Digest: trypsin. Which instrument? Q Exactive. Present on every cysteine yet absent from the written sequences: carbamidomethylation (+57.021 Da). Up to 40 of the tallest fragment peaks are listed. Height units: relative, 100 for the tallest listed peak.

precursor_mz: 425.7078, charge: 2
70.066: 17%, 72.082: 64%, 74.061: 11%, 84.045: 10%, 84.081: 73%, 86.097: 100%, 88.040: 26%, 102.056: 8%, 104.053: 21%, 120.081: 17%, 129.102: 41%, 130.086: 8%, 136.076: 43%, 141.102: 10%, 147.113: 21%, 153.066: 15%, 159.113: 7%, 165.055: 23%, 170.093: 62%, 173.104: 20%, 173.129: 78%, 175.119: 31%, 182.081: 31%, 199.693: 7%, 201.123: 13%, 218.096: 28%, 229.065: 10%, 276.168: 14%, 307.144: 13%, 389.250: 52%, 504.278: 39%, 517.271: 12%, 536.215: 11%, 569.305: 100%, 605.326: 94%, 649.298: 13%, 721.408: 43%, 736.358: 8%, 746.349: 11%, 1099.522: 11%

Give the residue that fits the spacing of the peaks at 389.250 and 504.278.
Gap 115.028: aspartate (D), residue mass 115.027.

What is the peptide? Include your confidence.
NMTDLTR
Certainty: firm, 99%

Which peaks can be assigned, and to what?
86.097 is immonium L/I; 605.326 is y5; 389.250 is y3; 504.278 is y4; 175.119 is y1; 218.096 is a2; 88.040 is immonium D; 104.053 is immonium M; 276.168 is y2; 74.061 is immonium T; 229.065 is b2-NH3

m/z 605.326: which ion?
For m/z 605.326, the assignment is y5: the last 5 residues (TDLTR), charge 1+.

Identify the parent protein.
Crp/Fnr family transcriptional regulator (FUT82_12825, A0A0B7H1V2, Treponema phagedenis), residues 198 to 204; number of other genes with the same peptide: 1.